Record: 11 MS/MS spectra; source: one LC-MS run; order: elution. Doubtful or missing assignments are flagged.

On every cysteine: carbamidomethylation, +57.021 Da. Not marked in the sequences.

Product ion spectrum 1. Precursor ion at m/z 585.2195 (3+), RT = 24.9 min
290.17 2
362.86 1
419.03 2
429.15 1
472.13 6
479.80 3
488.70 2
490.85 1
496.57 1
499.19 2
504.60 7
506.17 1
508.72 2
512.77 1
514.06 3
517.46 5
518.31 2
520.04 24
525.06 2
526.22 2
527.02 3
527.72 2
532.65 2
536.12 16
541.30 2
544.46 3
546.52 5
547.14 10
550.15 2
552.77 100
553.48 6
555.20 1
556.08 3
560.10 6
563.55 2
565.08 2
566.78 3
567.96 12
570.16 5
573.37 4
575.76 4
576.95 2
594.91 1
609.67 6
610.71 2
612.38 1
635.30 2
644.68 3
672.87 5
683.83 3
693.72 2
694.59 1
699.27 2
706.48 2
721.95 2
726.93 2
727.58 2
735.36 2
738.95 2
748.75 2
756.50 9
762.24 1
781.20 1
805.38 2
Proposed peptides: {"SGS[+79.9663]GS[+79.9663]GGASAKEAQEDR": "70%", "S[+79.9663]GSGS[+79.9663]GGASAKEAQEDR": "15%", "SGS[+79.9663]GSGGAS[+79.9663]AKEAQEDR": "5%"}
The fragments leave the site open.
Annotated peaks, taking the likeliest candidate:
* 517.46 = y9²⁺
* 520.04 = b12-H3PO4²⁺
* 536.12 = b5
* 547.14 = y4
* 552.77 = precursor-H3PO4³⁺
* 672.87 = y14-H3PO4²⁺
* 683.83 = b15-H3PO4²⁺
* 756.50 = y15-H3PO4²⁺
* 805.38 = y15²⁺

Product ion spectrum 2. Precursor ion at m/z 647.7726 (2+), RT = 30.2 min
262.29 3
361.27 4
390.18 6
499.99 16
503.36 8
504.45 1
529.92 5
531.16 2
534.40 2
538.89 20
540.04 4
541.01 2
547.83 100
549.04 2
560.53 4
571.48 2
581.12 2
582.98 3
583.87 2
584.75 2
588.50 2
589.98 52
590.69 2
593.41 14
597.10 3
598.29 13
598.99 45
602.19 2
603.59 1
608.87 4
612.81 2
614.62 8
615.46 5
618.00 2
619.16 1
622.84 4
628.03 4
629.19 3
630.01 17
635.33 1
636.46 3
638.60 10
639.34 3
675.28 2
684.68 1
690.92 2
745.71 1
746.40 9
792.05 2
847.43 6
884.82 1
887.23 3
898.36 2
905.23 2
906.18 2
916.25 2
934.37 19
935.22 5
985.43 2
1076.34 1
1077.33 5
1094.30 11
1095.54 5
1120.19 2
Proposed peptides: {"TVCSTY[+79.9663]LQSR": "85%"}
Annotated peaks:
* 262.29 = y2
* 361.27 = b3
* 390.18 = y3
* 503.36 = y4
* 504.45 = y4 isotope
* 538.89 = y8-H2O²⁺
* 547.83 = y8²⁺
* 638.60 = precursor-H2O²⁺
* 746.40 = y5
* 847.43 = y6
* 905.23 = b7
* 906.18 = b7 isotope
* 934.37 = y7
* 935.22 = y7 isotope
* 1094.30 = y8

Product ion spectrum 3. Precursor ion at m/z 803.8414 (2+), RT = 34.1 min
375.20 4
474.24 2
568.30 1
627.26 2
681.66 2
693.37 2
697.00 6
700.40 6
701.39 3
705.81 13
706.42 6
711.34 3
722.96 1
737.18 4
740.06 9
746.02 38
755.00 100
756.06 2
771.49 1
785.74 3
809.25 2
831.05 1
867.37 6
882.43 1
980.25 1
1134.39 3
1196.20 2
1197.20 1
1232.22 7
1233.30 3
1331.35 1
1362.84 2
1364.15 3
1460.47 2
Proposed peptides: {"RS[+79.9663]SSELS[+79.9663]PEVVEK": "40%", "RSS[+79.9663]SELS[+79.9663]PEVVEK": "35%", "RSSS[+79.9663]ELS[+79.9663]PEVVEK": "20%"}
The fragments leave the site open.
Annotated peaks, taking the likeliest candidate:
* 375.20 = y3
* 474.24 = y4
* 627.26 = b5
* 681.66 = b12-H3PO4²⁺
* 700.40 = y6
* 701.39 = y6 isotope
* 740.06 = b6
* 755.00 = precursor-H3PO4²⁺
* 809.25 = b7-H3PO4
* 867.37 = y7
* 882.43 = y8-H3PO4
* 1134.39 = b10-H3PO4
* 1232.22 = b10
* 1460.47 = b12

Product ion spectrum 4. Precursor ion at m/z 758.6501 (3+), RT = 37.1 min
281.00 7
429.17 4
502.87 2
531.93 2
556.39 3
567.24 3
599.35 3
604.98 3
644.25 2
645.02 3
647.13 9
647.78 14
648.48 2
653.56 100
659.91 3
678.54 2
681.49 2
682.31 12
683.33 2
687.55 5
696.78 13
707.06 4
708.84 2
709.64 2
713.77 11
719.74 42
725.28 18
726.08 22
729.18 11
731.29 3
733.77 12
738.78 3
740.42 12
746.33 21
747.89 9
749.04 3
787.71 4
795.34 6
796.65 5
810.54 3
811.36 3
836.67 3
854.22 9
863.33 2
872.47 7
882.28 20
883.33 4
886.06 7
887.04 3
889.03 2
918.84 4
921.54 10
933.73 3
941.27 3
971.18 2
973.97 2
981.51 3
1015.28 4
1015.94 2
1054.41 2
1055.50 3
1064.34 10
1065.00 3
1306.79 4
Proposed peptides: {"RTGSNISGAS[+79.9663]S[+79.9663]DVSLDEQYK": "20%", "RTGS[+79.9663]NISGAS[+79.9663]SDVSLDEQYK": "15%", "RTGS[+79.9663]NISGASS[+79.9663]DVSLDEQYK": "15%", "RTGS[+79.9663]NIS[+79.9663]GASSDVSLDEQYK": "10%"}
The fragments leave the site open.
Annotated peaks, taking the likeliest candidate:
* 567.24 = y4
* 647.13 = b12²⁺
* 682.31 = y5
* 683.33 = y5 isotope
* 696.78 = b13²⁺
* 726.08 = precursor-H3PO4³⁺
* 740.42 = b14²⁺
* 747.89 = b15-H3PO4²⁺
* 795.34 = y6
* 854.22 = b16²⁺
* 882.28 = y7
* 883.33 = y7 isotope
* 918.84 = b17²⁺
* 933.73 = b18-H3PO4²⁺
* 981.51 = y8
* 1015.28 = b19-H3PO4²⁺
* 1064.34 = b19²⁺

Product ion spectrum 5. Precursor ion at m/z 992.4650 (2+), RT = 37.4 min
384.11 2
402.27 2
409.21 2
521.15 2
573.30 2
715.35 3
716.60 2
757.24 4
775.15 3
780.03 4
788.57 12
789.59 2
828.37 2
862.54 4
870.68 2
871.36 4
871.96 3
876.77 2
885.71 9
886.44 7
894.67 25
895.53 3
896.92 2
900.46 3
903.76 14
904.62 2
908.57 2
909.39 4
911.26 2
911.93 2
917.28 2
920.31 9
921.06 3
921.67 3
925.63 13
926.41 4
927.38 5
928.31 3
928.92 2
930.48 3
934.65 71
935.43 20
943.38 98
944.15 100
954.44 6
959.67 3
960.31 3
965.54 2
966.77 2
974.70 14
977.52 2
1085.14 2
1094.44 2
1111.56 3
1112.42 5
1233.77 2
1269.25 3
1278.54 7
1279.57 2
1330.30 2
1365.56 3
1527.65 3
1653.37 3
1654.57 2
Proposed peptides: {"SGPS[+79.9663]PLSS[+79.9663]PNGKLTVASPK": "85%", "SGPSPLS[+79.9663]S[+79.9663]PNGKLTVASPK": "10%"}
The fragments leave the site open.
Annotated peaks, taking the likeliest candidate:
* 402.27 = y4
* 521.15 = b6-H3PO4
* 715.35 = y7
* 775.15 = b8-H3PO4
* 788.57 = y15²⁺
* 900.46 = y9
* 920.31 = y17²⁺
* 943.38 = precursor-H3PO4²⁺
* 1111.56 = y11
* 1278.54 = y12
* 1279.57 = y12 isotope

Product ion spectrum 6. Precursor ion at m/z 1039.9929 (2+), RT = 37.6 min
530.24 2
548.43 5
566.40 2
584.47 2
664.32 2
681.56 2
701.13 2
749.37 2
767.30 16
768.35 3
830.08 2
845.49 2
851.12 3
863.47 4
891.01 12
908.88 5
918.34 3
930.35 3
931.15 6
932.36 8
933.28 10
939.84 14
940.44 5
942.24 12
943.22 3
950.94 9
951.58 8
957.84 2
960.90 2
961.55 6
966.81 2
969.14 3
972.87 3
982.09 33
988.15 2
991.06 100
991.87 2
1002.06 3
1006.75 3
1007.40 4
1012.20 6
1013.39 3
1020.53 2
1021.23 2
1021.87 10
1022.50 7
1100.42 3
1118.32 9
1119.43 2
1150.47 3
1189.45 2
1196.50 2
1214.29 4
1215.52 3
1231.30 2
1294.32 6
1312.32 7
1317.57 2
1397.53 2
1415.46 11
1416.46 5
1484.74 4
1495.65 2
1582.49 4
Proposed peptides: {"LSPAKS[+79.9663]PSLSPS[+79.9663]PPSPIEK": "65%", "LSPAKS[+79.9663]PSLS[+79.9663]PSPPSPIEK": "20%", "LSPAKSPS[+79.9663]LSPS[+79.9663]PPSPIEK": "5%"}
The fragments leave the site open.
Annotated peaks, taking the likeliest candidate:
* 566.40 = b6-H3PO4
* 664.32 = b6
* 767.30 = y7
* 768.35 = y7 isotope
* 863.47 = b9-H3PO4
* 891.01 = y17-H3PO4²⁺ or y16²⁺
* 933.28 = y9-H3PO4
* 939.84 = y17²⁺
* 991.06 = precursor-H3PO4²⁺
* 1020.53 = y10-H3PO4
* 1100.42 = y10-H2O
* 1118.32 = y10
* 1119.43 = y10 isotope
* 1294.32 = b12-H2O
* 1312.32 = b12
* 1317.57 = y13-H3PO4
* 1397.53 = y13-H2O
* 1415.46 = y13
* 1416.46 = y13 isotope
* 1484.74 = y14-H3PO4
* 1495.65 = b15-H3PO4
* 1582.49 = y14

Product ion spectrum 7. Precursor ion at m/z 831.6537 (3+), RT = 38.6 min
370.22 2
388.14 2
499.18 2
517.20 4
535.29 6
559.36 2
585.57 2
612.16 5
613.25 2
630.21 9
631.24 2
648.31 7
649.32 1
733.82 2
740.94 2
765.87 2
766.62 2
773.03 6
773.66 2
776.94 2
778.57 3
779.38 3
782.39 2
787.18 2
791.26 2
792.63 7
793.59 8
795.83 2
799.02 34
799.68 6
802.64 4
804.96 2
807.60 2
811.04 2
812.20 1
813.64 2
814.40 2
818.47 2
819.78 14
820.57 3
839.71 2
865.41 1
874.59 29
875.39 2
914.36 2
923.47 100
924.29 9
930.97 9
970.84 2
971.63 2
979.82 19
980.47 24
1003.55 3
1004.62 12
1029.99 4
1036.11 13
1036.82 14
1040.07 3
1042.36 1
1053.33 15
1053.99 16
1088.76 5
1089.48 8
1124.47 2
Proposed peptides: {"ASSAAFLPS[+79.9663]DS[+79.9663]EEGEEERPSHT": "30%", "ASSAAFLPS[+79.9663]DSEEGEEERPSHT[+79.9663]": "15%", "ASSAAFLPSDS[+79.9663]EEGEEERPSHT[+79.9663]": "15%", "ASSAAFLPS[+79.9663]DSEEGEEERPS[+79.9663]HT": "15%"}
The fragments leave the site open.
Annotated peaks, taking the likeliest candidate:
* 517.20 = b6-H2O
* 535.29 = b6
* 630.21 = b7-H2O
* 631.24 = b7-H2O isotope
* 648.31 = b7
* 649.32 = b7 isotope
* 733.82 = y12²⁺
* 791.26 = y13²⁺
* 799.02 = precursor-H3PO4³⁺
* 819.78 = b15²⁺
* 874.59 = y15-H3PO4²⁺ or y14²⁺
* 923.47 = y15²⁺
* 930.97 = y16-H3PO4²⁺
* 979.82 = y16²⁺
* 1004.62 = y17-H3PO4²⁺
* 1040.07 = y18-H3PO4²⁺
* 1053.33 = y17²⁺
* 1124.47 = y19²⁺

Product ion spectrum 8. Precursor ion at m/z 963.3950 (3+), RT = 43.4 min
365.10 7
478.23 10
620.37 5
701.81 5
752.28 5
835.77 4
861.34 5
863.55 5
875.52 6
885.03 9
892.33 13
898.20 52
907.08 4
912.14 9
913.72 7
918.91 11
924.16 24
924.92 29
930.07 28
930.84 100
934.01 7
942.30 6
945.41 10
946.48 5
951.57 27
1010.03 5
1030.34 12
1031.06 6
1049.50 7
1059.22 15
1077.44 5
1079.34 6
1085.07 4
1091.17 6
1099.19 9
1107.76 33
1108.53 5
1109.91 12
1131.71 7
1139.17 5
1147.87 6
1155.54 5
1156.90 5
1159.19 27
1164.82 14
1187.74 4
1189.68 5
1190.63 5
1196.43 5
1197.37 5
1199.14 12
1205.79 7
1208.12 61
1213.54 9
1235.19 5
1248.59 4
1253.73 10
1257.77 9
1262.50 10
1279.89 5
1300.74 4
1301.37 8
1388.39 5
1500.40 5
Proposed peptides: {"LSSSVSLGNNHEYDS[+79.9663]S[+79.9663]DTDEIIAM[+15.9949]K": "45%", "LSSSVSLGNNHEYDS[+79.9663]SDT[+79.9663]DEIIAM[+15.9949]K": "30%", "LSSSVSLGNNHEYDSS[+79.9663]DT[+79.9663]DEIIAM[+15.9949]K": "25%"}
The fragments leave the site open.
Annotated peaks, taking the likeliest candidate:
* 365.10 = y3
* 478.23 = y4
* 701.81 = y12-H3PO4²⁺
* 752.28 = b14²⁺
* 930.84 = precursor-H3PO4³⁺
* 1030.34 = y17-H3PO4²⁺
* 1059.22 = y18-H3PO4²⁺
* 1085.07 = b19²⁺
* 1107.76 = y18²⁺
* 1156.90 = b21-H3PO4²⁺
* 1159.19 = y20-H3PO4²⁺
* 1164.82 = y19²⁺
* 1199.14 = y20-H2O²⁺
* 1208.12 = y20²⁺
* 1213.54 = b22-H3PO4²⁺
* 1253.73 = b22-H2O²⁺
* 1257.77 = y21²⁺
* 1262.50 = b22²⁺
* 1500.40 = y12

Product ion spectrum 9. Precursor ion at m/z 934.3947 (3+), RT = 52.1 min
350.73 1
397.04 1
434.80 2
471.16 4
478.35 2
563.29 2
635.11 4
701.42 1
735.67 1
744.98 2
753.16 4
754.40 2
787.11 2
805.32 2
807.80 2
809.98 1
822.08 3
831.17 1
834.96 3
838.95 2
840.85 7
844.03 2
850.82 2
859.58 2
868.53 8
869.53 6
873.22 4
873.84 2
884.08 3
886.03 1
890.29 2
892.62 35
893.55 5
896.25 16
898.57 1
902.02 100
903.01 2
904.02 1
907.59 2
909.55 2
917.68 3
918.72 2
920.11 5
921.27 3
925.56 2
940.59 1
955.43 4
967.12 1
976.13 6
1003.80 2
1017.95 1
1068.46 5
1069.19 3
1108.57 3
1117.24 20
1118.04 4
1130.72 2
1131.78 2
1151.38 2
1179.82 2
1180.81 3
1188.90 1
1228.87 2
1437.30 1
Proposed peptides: {"SPCGS[+79.9663]PGQS[+79.9663]PPTGYSILSPAHFSGPR": "75%", "S[+79.9663]PCGSPGQS[+79.9663]PPTGYSILSPAHFSGPR": "20%"}
The fragments leave the site open.
Annotated peaks, taking the likeliest candidate:
* 434.80 = y8²⁺
* 471.16 = b5-H3PO4
* 834.96 = y16-H2O²⁺
* 868.53 = y8
* 892.62 = y17²⁺
* 902.02 = precursor-H3PO4³⁺
* 955.43 = y9
* 976.13 = y18²⁺
* 1117.24 = y21²⁺

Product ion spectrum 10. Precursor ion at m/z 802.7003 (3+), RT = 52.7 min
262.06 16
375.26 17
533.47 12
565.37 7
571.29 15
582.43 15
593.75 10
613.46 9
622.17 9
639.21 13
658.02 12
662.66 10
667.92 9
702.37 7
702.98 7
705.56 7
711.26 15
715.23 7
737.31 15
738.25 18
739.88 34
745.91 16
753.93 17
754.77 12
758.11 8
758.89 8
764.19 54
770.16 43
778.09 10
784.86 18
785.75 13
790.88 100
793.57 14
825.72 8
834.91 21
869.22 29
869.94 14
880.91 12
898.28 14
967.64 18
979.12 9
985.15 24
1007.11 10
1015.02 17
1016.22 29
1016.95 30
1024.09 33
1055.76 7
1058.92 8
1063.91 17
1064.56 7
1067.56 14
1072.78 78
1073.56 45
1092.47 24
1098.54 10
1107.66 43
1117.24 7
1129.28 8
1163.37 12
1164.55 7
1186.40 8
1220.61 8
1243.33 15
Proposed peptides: {"GRSGS[+79.9663]IVELLAGGGSSCS[+79.9663]PVLSR": "50%", "GRS[+79.9663]GSIVELLAGGGSSCS[+79.9663]PVLSR": "45%"}
The fragments leave the site open.
Annotated peaks, taking the likeliest candidate:
* 262.06 = y2
* 375.26 = y3
* 533.47 = b11-H3PO4²⁺
* 565.37 = y10²⁺
* 571.29 = y5
* 582.43 = b11²⁺
* 593.75 = y11²⁺
* 622.17 = y12²⁺
* 639.21 = b13²⁺ or b7-H3PO4
* 658.02 = y13²⁺
* 667.92 = b14²⁺
* 702.37 = b15-H2O²⁺
* 711.26 = b15²⁺
* 737.31 = b7
* 738.25 = y6
* 745.91 = b16-H2O²⁺
* 770.16 = precursor-H3PO4³⁺
* 825.72 = b17-H2O²⁺
* 834.91 = b17²⁺
* 869.22 = b18-H3PO4²⁺
* 898.28 = y7
* 967.64 = b20-H3PO4²⁺
* 1024.09 = b21-H3PO4²⁺
* 1063.91 = b21-H2O²⁺
* 1067.56 = b22-H3PO4²⁺
* 1072.78 = b21²⁺
* 1092.47 = b10
* 1107.66 = b22-H2O²⁺
* 1129.28 = y10
* 1163.37 = b11
* 1164.55 = b11 isotope
* 1186.40 = y11
* 1220.61 = b12
* 1243.33 = y12

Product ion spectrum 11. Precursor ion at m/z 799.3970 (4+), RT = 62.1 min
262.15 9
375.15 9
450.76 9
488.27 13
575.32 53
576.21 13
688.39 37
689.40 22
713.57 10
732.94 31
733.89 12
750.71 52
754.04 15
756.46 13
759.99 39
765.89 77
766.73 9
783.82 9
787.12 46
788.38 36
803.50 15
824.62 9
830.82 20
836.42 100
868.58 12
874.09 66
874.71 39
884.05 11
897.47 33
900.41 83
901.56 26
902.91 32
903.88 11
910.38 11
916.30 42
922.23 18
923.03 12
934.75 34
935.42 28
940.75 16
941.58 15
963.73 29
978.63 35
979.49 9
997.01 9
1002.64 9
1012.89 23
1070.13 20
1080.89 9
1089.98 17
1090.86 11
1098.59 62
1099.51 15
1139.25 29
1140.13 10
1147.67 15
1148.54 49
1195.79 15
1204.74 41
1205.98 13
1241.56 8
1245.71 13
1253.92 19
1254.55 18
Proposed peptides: {"ATEEPS[+79.9663]GTGSDELIKSDQVNGVLVLSLLDK": "40%", "ATEEPSGTGS[+79.9663]DELIKSDQVNGVLVLSLLDK": "20%", "AT[+79.9663]EEPSGTGSDELIKSDQVNGVLVLSLLDK": "15%", "ATEEPSGT[+79.9663]GSDELIKSDQVNGVLVLSLLDK": "15%"}
The fragments leave the site open.
Annotated peaks, taking the likeliest candidate:
* 262.15 = y2
* 375.15 = y3
* 488.27 = y4
* 575.32 = y5
* 576.21 = y5 isotope
* 688.39 = y6
* 689.40 = y6 isotope
* 787.12 = y7
* 900.41 = y8
* 901.56 = y8 isotope
* 910.38 = b9
* 922.23 = y26³⁺
* 963.73 = b18²⁺ or b19-H3PO4²⁺
* 1012.89 = b19²⁺
* 1070.13 = b20²⁺
* 1098.59 = b21²⁺
* 1204.74 = b23²⁺
* 1241.56 = y24-H2O²⁺ or b12
* 1253.92 = b24²⁺

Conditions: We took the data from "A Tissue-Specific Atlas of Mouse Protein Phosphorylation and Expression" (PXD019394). Biological source: Mus musculus. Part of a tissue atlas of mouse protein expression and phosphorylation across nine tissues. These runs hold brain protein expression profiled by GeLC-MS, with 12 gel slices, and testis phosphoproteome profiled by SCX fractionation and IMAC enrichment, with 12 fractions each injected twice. Experimental condition: run type: fraction series; material: testis; extract: phosphopeptides, SCX-IMAC enrichment; fraction: 5. Protease: trypsin. Precursors were fragmented using CID; instrument: LTQ Orbitrap. Fragment masses are of low resolution, good to about 0.5 m/z.